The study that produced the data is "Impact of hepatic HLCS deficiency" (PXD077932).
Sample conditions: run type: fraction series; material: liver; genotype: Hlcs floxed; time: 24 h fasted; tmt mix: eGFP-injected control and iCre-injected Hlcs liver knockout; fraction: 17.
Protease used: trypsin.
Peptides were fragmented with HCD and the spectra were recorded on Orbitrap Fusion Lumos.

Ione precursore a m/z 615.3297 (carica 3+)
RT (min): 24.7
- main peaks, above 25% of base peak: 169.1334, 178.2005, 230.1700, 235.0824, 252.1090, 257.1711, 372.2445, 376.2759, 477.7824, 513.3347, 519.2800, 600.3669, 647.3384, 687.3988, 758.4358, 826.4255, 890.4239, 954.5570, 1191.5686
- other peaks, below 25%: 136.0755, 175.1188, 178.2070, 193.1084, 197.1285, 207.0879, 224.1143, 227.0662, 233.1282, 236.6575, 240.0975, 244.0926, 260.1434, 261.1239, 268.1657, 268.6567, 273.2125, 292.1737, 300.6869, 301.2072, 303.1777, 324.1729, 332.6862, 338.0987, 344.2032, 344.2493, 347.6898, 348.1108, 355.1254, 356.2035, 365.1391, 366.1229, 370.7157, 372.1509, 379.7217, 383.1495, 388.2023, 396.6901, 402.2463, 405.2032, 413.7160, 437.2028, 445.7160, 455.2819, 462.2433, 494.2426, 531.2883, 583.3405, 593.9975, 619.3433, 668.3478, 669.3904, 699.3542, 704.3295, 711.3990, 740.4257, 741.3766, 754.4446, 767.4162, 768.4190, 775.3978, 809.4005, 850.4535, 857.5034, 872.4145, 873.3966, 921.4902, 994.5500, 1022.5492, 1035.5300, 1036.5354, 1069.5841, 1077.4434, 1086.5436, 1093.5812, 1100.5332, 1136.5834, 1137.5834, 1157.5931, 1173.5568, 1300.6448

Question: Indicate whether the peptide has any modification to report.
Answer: Yes. To report: a TMT 6/10/11-plex tag on the N-terminus, oxidation on M3 and a TMT 6/10/11-plex tag on K13.

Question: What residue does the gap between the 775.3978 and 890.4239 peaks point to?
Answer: The spacing comes out at 115.0261. That corresponds to aspartate (D), residue mass 115.0269.

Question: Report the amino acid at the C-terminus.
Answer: Lysine, symbol K.

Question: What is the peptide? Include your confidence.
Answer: [TMT6plex]-AAM[Oxidation]QQDPVASSHK[TMT6plex]
Assignment confidence: confident, 99%

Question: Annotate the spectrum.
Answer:
| m/z | ion |
|---|---|
| 758.4358 | y5 |
| 826.4255 | b6-CH4SO |
| 890.4239 | b6 |
| 687.3988 | y4 |
| 376.2759 | y1 |
| 513.3347 | y2 |
| 954.5570 | y7 |
| 519.2800 | b3 |
| 600.3669 | y3 |
| 477.7824 | y7²⁺ |
| 230.1700 | cleaved tag |
| 169.1334 | PV-CO internal |
| 372.2445 | b2 |
| 647.3384 | b4 |
| 257.1711 | y2²⁺ |
| 379.7217 | y5²⁺ |
| 455.2819 | b3-CH4SO |
| 292.1737 | y3-NH3²⁺ |
| 583.3405 | y3-NH3 |
| 711.3990 | b5-CH4SO |
| 857.5034 | y6 |
| 775.3978 | b5 |
| 300.6869 | y3²⁺ |
| 197.1285 | PV internal |
| 344.2032 | y4²⁺ |
| 301.2072 | b1 |
| 740.4257 | y5-H2O |
| 244.0926 | QD internal |
| 1069.5841 | y8 |
| 268.1657 | PVA internal |
| 669.3904 | y4-H2O |
| 873.3966 | b6-NH3 |
| 370.7157 | y5-H2O²⁺ |
| 619.3433 | a4 |
| 372.1509 | QQD internal |
| 1022.5492 | b8-CH4SO |
| 872.4145 | b6-H2O |
| 593.9975 | parent-CH4SO³⁺ |
| 344.2493 | a2 |
| 1157.5931 | b9 |
| 273.2125 | a1 |
| 1086.5436 | b8 |
| 1093.5812 | b9-CH4SO |

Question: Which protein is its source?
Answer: Glutathione S-transferase omega-1 (Gsto1, O09131), residues 203 to 215.